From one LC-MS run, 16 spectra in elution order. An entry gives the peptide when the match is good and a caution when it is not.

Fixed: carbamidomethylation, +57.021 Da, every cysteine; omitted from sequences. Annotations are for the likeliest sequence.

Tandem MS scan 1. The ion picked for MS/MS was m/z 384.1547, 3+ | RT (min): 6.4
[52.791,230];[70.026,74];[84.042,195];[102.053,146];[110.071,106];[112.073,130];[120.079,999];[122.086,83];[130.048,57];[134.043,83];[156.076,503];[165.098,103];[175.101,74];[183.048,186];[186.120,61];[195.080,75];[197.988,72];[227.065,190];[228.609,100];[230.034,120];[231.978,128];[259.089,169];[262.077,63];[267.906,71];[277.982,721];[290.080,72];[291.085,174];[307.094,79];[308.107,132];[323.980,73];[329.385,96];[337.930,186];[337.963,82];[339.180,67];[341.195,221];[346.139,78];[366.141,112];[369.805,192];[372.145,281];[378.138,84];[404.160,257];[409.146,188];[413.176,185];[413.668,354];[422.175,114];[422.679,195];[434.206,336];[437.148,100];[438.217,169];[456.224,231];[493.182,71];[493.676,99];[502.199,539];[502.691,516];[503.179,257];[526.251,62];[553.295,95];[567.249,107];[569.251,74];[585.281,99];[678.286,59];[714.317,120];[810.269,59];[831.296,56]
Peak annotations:
y1: 156.076
y3: 341.195
y4: 456.224
y6: 714.317
y7^2+: 422.175
y8^2+: 502.199
b2: 308.107
b3: 437.148
b6: 810.269
y4-H2O: 438.217
y5-H2O: 567.249
y7-H2O^2+: 413.176
y7-NH3^2+: 413.668
y8-H2O^2+: 493.182
y8-NH3^2+: 493.676
a3: 409.146
imm H: 110.071
imm F: 120.079
Shortlist:
1. FCEEEDGKH (99%)
Calculated monoisotopic mass: 1149.4397 Da
Matched intensity: 39%

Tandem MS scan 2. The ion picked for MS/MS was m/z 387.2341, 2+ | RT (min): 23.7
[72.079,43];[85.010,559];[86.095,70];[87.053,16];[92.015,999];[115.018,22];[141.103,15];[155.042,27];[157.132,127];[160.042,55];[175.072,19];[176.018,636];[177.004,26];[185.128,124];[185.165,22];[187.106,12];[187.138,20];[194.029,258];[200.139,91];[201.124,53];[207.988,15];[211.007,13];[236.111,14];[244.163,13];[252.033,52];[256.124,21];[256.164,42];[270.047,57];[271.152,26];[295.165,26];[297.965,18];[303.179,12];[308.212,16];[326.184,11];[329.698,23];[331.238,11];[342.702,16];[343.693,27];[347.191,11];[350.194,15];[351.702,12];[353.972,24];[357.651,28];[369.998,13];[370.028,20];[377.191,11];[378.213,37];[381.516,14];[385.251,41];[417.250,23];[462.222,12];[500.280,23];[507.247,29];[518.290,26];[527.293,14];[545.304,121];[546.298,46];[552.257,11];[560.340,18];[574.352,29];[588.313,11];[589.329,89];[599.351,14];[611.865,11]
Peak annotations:
y3: 417.250
y4: 518.290
y5: 589.329
y5^2+: 295.165
y6^2+: 351.702
b2: 185.128
b3: 256.164
y4-H2O: 500.280
y6-H2O^2+: 342.702
a2: 157.132
imm L/I: 86.095
Shortlist:
1. AIATELR (85%)
Calculated monoisotopic mass: 772.4443 Da
Matched intensity: 13%

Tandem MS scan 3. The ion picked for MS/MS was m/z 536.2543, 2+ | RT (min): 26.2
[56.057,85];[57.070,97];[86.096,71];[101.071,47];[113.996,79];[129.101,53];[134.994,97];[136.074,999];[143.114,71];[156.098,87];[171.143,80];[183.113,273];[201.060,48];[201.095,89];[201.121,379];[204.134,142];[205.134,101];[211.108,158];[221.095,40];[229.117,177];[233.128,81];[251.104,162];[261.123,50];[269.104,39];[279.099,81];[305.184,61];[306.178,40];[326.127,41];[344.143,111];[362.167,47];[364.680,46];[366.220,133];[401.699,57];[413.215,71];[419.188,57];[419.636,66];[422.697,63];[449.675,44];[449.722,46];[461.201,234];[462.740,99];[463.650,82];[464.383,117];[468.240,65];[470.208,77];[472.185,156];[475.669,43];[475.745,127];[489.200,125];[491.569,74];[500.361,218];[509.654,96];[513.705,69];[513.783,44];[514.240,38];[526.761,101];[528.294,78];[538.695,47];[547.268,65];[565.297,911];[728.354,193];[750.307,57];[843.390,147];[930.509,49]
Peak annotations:
y2: 204.134
y3: 305.184
y4: 468.240
y5: 565.297
y6: 728.354
y6^2+: 364.680
y7: 843.390
b2: 229.117
b3: 344.143
y1-H2O: 129.101
b2-H2O: 211.108
b3-H2O: 326.127
b4-H2O: 489.200
a2: 201.121
YP-CO internal: 233.128
YP internal: 261.123
PYT internal: 362.167
PYTG internal: 419.188
imm Y: 136.074
Shortlist:
1. EVDYPYTGK (99%)
Calculated monoisotopic mass: 1070.4920 Da
Matched intensity: 49%

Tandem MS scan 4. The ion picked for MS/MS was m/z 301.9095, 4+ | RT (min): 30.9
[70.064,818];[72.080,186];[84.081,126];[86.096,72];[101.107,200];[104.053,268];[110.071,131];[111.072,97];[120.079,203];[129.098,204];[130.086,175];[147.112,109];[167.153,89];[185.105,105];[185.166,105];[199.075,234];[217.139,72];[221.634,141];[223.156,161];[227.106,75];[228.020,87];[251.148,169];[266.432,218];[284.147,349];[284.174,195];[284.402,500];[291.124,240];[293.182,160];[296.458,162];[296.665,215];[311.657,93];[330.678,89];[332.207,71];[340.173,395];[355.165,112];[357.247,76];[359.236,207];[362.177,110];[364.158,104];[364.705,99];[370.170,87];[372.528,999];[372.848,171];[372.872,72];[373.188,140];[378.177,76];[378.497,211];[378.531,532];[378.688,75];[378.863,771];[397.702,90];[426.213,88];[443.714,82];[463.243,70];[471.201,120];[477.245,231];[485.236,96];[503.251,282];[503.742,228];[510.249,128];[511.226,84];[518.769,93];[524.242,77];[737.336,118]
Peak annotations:
y1: 147.112
y2: 284.174
y6^2+: 397.702
y8^2+: 518.769
y9^3+: 378.531
y9^4+: 284.147
y1-NH3: 130.086
y8-NH3^2+: 510.249
PELH internal: 477.245
imm P: 70.064
imm K-NH3: 84.081
imm L/I: 86.096
imm K: 101.107
imm M: 104.053
imm H: 110.071
Shortlist:
1. APELHMEIHK (95%)
Calculated monoisotopic mass: 1203.6070 Da
Matched intensity: 29%

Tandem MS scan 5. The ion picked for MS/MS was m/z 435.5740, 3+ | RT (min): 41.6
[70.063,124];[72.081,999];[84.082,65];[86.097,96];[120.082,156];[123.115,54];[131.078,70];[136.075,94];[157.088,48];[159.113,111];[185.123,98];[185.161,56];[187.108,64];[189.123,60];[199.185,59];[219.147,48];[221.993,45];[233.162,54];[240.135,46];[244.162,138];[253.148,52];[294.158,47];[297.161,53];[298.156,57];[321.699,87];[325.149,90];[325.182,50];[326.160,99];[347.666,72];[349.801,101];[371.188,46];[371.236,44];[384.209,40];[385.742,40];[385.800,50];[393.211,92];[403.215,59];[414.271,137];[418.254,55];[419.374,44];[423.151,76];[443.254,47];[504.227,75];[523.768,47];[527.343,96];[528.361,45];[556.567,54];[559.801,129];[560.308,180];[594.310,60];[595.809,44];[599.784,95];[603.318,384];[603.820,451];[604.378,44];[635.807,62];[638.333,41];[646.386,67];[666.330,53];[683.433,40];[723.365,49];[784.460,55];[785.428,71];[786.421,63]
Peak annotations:
y2: 244.162
y7: 785.428
y10^2+: 559.801
y11^2+: 603.318
b2: 187.108
y7-H2O^2+: 384.209
y11-H2O^2+: 594.310
b3-H2O: 240.135
a2: 159.113
imm P: 70.063
imm V: 72.081
imm F: 120.082
imm Y: 136.075
y10^2+ isotope: 560.308
y11^2+ isotope: 603.820
Shortlist:
1. VSAYVTHGVFPK (85%)
Calculated monoisotopic mass: 1303.6925 Da
Matched intensity: 50%

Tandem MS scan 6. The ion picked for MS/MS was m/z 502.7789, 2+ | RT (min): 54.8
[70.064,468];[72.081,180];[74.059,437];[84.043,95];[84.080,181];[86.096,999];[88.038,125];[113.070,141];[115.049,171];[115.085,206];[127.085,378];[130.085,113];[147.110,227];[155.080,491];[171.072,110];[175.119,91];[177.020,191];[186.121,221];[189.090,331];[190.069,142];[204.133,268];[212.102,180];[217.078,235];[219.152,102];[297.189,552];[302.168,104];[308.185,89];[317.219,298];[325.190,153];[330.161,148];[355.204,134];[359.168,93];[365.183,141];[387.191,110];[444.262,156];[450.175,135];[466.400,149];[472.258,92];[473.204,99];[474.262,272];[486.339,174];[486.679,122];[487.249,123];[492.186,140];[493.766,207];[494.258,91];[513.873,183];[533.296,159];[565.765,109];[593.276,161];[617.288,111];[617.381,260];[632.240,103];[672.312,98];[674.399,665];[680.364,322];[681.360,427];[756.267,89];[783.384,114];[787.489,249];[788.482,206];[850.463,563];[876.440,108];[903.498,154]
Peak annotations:
y1: 147.110
y2: 204.133
y3: 317.219
y5: 533.296
y6: 680.364
y8: 850.463
y9^2+: 474.262
b2: 155.080
b3: 212.102
b4: 325.190
b5: 472.258
y1-NH3: 130.085
a2: 127.085
a4: 297.189
a5: 444.262
p-H2O^2+: 493.766
p-NH3^2+: 494.258
imm P: 70.064
imm K-NH3: 84.080
imm L/I: 86.096
Shortlist:
1. GPGLFSEIGK (90%)
Calculated monoisotopic mass: 1003.5338 Da
Matched intensity: 45%
Probably mixed in: TDIGMVVIR, 2+, precursor 502.28. Ions: y1 175.119, y4 486.339, y5 617.381, y6 674.399, y7 787.489

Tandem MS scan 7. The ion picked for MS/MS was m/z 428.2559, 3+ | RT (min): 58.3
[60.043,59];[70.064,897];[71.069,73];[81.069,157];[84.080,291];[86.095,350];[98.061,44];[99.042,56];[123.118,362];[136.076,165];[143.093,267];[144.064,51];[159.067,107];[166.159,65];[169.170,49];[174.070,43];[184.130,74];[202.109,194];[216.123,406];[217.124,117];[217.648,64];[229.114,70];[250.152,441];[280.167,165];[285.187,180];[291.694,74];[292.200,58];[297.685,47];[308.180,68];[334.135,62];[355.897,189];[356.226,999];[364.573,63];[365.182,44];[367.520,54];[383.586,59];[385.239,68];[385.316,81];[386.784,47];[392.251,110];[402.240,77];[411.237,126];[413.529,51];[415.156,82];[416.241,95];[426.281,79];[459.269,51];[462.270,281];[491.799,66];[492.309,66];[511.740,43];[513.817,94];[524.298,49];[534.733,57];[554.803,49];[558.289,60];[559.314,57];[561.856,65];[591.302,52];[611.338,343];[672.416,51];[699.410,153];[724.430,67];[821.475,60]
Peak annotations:
y4: 524.298
y5: 611.338
y6: 724.430
y7: 821.475
y7^2+: 411.237
b4: 462.270
b5: 559.314
b5^2+: 280.167
b6: 672.416
y7-H2O^2+: 402.240
y8-NH3^2+: 459.269
imm S: 60.043
imm P: 70.064
imm K-NH3: 84.080
imm L/I: 86.095
imm Y: 136.076
Shortlist:
1. KGYIPLSTYLK (70%)

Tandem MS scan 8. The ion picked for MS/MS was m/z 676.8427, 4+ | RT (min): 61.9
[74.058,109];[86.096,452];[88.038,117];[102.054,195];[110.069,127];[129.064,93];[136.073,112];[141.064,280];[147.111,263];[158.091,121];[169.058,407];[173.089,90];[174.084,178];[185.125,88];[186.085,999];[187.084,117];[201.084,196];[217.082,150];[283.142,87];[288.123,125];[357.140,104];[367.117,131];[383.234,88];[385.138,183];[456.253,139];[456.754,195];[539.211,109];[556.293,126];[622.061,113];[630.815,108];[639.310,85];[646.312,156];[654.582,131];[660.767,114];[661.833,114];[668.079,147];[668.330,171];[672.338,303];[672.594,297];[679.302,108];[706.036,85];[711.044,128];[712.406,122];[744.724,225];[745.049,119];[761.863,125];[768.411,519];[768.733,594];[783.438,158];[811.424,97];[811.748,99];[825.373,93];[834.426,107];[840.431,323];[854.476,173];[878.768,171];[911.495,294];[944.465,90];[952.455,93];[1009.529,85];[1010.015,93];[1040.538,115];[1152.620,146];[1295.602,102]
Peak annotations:
y1: 147.111
y3: 383.234
y6: 712.406
y7: 783.438
y8: 854.476
y9: 911.495
y9^2+: 456.253
y10: 1040.538
y11^2+: 556.293
y20^2+: 1009.529
y21^3+: 711.044
y22^3+: 744.724
y23^3+: 768.411
y24^3+: 811.424
y25^3+: 840.431
b2: 186.085
b2-NH3: 169.058
b4-NH3: 385.138
b20-H2O^2+: 952.455
a2: 158.091
p-H2O^4+: 672.338
p-NH3^4+: 672.594
SE internal: 217.082
SEA internal: 288.123
imm L/I: 86.096
imm E: 102.054
imm H: 110.069
imm Y: 136.073
Shortlist:
1. ANSEATLGTYKGDATLAEGAAESLHVK (99%)
Calculated monoisotopic mass: 2703.3352 Da
Matched intensity: 56%

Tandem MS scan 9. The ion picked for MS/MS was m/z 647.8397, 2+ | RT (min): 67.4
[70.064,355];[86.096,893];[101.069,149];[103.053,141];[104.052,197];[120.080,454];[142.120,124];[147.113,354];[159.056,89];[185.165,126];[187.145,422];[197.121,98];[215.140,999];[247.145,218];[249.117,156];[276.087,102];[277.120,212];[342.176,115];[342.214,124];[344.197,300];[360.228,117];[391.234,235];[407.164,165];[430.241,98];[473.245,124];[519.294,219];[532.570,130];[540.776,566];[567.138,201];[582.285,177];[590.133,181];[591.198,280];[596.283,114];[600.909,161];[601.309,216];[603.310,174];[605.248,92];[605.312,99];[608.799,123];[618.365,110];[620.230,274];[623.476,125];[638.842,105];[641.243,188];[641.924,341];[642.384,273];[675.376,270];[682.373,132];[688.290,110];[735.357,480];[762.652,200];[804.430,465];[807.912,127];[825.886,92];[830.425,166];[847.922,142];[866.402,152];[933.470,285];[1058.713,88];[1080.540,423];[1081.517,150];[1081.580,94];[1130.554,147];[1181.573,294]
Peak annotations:
y1: 147.113
y3: 391.234
y4: 519.294
y5: 618.365
y6: 675.376
y7: 804.430
y8: 933.470
y9: 1080.540
y9^2+: 540.776
y10: 1181.573
b2: 215.140
y10-H2O^2+: 582.285
b3-H2O: 344.197
b4-H2O: 473.245
b10-H2O: 1130.554
a2: 187.145
p-H2O^2+: 638.842
FE internal: 277.120
imm L/I: 86.096
imm M: 104.052
imm F: 120.080
Shortlist:
1. LTFEEGVQMLK (99%)
Calculated monoisotopic mass: 1293.6639 Da
Matched intensity: 51%

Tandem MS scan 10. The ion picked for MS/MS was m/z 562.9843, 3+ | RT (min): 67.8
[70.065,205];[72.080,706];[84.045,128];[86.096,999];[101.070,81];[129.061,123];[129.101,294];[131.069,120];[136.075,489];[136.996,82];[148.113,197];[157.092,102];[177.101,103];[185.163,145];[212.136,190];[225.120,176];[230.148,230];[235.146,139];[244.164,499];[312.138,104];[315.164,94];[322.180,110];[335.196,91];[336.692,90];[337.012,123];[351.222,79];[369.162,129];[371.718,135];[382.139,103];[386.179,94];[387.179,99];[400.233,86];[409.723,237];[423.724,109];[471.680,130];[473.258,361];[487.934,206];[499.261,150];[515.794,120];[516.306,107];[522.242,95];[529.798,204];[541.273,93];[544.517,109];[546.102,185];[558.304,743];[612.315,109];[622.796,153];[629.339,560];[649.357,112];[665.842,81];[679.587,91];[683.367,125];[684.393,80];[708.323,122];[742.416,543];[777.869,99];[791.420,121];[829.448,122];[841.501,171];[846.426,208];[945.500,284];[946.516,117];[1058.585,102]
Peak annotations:
y2: 244.164
y5: 558.304
y6: 629.339
y7: 742.416
y7^2+: 371.718
y8: 841.501
b2: 230.148
b7: 683.367
b8: 846.426
b8^2+: 423.724
b9: 945.500
b9^2+: 473.258
b10: 1058.585
b10^2+: 529.798
y1-H2O: 129.101
y5-NH3: 541.273
y6-NH3: 612.315
b2-H2O: 212.136
AGWA internal: 386.179
imm P: 70.065
imm V: 72.080
imm E-H2O: 84.045
imm L/I: 86.096
imm Y: 136.075
Shortlist:
1. TKPAGVEYVIAGWAPK (90%)
Calculated monoisotopic mass: 1685.9141 Da
Matched intensity: 61%

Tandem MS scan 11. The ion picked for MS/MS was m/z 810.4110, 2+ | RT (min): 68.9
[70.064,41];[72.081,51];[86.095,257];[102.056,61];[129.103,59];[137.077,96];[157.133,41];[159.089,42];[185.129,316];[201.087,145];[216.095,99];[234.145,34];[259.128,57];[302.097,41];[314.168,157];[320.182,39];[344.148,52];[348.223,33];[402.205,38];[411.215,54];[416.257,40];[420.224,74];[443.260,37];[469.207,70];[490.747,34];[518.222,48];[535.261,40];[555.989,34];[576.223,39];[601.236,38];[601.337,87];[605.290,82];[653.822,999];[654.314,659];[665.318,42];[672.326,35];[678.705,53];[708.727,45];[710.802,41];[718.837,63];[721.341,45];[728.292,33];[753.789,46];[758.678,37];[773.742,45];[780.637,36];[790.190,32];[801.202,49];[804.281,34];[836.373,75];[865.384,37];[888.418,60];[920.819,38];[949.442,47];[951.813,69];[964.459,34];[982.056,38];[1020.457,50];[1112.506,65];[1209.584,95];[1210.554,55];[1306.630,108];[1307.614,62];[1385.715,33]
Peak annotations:
y2: 234.145
y3: 420.224
y4: 535.261
y6: 721.341
y7: 836.373
y9: 1112.506
y10: 1209.584
y10^2+: 605.290
y11: 1306.630
y11^2+: 653.822
b2: 185.129
b3: 314.168
y1-H2O: 129.103
y4-NH3: 518.222
a2: 157.133
AE internal: 201.087
imm P: 70.064
imm V: 72.081
imm L/I: 86.095
imm E: 102.056
imm W: 159.089
Shortlist:
1. LAEPPYLDSVDWSK (90%)
Calculated monoisotopic mass: 1618.7879 Da
Matched intensity: 52%

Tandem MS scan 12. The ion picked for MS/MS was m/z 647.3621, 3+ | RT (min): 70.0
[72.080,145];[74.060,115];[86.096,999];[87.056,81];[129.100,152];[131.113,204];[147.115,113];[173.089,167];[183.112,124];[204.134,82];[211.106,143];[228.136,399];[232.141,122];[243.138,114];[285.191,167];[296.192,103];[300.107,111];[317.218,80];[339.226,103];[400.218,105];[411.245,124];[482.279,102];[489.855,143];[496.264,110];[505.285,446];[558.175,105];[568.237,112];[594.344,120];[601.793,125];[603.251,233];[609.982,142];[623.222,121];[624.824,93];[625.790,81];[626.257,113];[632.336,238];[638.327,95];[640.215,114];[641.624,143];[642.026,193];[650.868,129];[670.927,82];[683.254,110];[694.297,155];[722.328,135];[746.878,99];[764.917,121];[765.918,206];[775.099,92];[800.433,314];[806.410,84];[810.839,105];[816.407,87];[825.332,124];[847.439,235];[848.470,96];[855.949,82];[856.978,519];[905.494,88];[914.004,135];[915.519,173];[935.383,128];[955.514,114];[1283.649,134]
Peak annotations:
y1: 147.115
y1^2+: 74.060
y2: 204.134
y3: 317.218
y9: 915.519
y14^2+: 764.917
y15^2+: 800.433
y16^2+: 856.978
y17^2+: 914.004
b2: 228.136
y16-NH3^2+: 848.470
y17-NH3^2+: 905.494
b2-NH3: 211.106
b6-NH3: 638.327
b14-H2O^2+: 746.878
imm L/I: 86.096
imm N: 87.056
Shortlist:
1. LNLAENELKDEGAILIGK (90%)
Calculated monoisotopic mass: 1939.0626 Da
Matched intensity: 36%

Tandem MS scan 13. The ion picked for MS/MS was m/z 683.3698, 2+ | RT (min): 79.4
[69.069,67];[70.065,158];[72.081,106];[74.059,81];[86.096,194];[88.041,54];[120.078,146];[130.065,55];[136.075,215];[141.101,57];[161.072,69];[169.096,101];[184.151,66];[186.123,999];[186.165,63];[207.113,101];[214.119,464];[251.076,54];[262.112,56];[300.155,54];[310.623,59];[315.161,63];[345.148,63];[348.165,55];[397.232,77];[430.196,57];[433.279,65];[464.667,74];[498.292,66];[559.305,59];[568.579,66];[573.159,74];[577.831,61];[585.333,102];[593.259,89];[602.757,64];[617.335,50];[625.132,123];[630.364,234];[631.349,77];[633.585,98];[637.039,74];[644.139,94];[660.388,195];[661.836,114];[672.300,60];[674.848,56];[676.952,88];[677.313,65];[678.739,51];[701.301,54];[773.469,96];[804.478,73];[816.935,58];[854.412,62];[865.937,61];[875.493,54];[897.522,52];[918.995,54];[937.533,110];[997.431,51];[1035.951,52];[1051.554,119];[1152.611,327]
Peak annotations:
y6: 660.388
y7: 773.469
y9: 1051.554
y10: 1152.611
b2: 214.119
b3: 315.161
b4: 430.196
b5: 593.259
y11-H2O^2+: 617.335
a2: 186.123
p-NH3^2+: 674.848
imm V: 72.081
imm T: 74.059
imm L/I: 86.096
imm Y: 136.075
Shortlist:
1. NVTDYIVDIVSK (90%)
Calculated monoisotopic mass: 1364.7187 Da
Matched intensity: 45%

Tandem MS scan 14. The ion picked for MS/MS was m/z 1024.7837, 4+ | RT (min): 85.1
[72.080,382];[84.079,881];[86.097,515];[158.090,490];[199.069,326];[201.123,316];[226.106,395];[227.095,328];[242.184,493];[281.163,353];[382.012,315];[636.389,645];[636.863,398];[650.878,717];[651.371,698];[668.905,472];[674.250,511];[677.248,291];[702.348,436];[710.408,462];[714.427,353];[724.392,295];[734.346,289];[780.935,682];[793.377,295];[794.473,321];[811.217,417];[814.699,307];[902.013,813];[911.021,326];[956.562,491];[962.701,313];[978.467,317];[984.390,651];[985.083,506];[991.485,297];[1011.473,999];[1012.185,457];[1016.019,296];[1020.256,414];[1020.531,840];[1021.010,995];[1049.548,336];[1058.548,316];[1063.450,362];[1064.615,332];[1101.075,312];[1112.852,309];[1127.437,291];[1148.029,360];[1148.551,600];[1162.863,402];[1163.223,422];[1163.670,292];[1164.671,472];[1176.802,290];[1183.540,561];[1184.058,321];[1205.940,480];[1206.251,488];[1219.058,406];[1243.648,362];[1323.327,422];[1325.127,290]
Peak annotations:
y11: 1058.548
y22^2+: 1148.029
y23^2+: 1183.540
y24^2+: 1219.058
y26^2+: 1325.127
y28^3+: 978.467
y29^3+: 1011.473
b11: 1064.615
b12: 1163.670
b13^2+: 650.878
b14^2+: 724.392
b15^2+: 780.935
p-H2O^4+: 1020.256
p-NH3^4+: 1020.531
imm V: 72.080
imm L/I: 86.097
Shortlist:
1. AIGQIKPAGVEVHFIVAACENMISGTGMRPGDIVTASNGK (60%)

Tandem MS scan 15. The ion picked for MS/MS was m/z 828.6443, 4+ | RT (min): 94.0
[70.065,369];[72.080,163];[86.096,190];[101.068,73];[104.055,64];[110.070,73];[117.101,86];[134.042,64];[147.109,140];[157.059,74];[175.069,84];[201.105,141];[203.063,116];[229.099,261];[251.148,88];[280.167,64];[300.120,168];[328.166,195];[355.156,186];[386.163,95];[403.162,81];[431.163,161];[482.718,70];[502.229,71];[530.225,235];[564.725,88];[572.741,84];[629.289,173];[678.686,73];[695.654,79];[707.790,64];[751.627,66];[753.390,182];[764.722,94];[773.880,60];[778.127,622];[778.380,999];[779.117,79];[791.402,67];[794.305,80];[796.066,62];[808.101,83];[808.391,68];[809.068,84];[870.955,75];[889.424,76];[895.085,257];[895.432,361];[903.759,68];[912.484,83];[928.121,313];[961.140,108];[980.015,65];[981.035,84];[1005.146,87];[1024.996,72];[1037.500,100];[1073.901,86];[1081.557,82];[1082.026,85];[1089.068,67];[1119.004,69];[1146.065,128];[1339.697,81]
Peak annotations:
y7: 912.484
y12: 1339.697
y20^2+: 1081.557
y21^2+: 1146.065
y24^3+: 895.085
y25^3+: 928.121
y26^3+: 961.140
y28^4+: 778.127
b2: 203.063
b3: 300.120
b4: 431.163
b5: 530.225
b6: 629.289
a2: 175.069
a4: 403.162
a5: 502.229
PMV internal: 328.166
imm P: 70.065
imm V: 72.080
imm L/I: 86.096
imm M: 104.055
imm H: 110.070
y28^4+ isotope: 778.380
Shortlist:
1. SDPMVVCTMEESGEHIVAGAGELHLEICLK (90%)
Calculated monoisotopic mass: 3310.5342 Da
Matched intensity: 55%

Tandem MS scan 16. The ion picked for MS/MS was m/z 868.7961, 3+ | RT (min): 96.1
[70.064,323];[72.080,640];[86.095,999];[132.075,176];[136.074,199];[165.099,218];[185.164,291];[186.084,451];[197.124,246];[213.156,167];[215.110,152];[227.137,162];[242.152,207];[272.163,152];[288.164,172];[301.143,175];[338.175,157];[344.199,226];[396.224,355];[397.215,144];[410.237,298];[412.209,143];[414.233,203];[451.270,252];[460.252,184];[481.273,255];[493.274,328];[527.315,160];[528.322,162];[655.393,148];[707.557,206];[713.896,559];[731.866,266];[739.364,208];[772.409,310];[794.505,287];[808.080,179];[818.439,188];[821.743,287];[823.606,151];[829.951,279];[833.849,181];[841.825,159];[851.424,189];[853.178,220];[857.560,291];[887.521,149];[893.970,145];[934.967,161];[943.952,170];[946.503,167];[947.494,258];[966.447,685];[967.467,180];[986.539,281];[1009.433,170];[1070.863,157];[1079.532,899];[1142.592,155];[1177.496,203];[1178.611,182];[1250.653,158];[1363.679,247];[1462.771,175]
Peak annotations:
y3: 451.270
y7: 851.424
y8: 966.447
y9: 1079.532
y10: 1178.611
y12: 1363.679
y13: 1462.771
y13^2+: 731.866
y15^2+: 829.951
y16^2+: 893.970
b5: 414.233
b6: 527.315
b8: 818.439
b9: 946.503
y14-H2O^2+: 772.409
b5-H2O: 396.224
PVVN internal: 410.237
PVVNA internal: 481.273
imm P: 70.064
imm V: 72.080
imm L/I: 86.095
imm Y: 136.074
Shortlist:
1. AAISALQYQPVVNAVIDGDDIIYR (90%)
Calculated monoisotopic mass: 2603.3595 Da
Matched intensity: 46%

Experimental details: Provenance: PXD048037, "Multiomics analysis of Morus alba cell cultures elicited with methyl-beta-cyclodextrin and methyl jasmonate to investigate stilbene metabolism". The sample comes from Morus alba. The sample: material: suspension culture cells; extract: total protein, phenol extraction, tryptic digest; time: 24 h. Digestion of the proteins employed trypsin. MS/MS on 6550 iFunnel Q-TOF LC/MS, fragmentation by CID.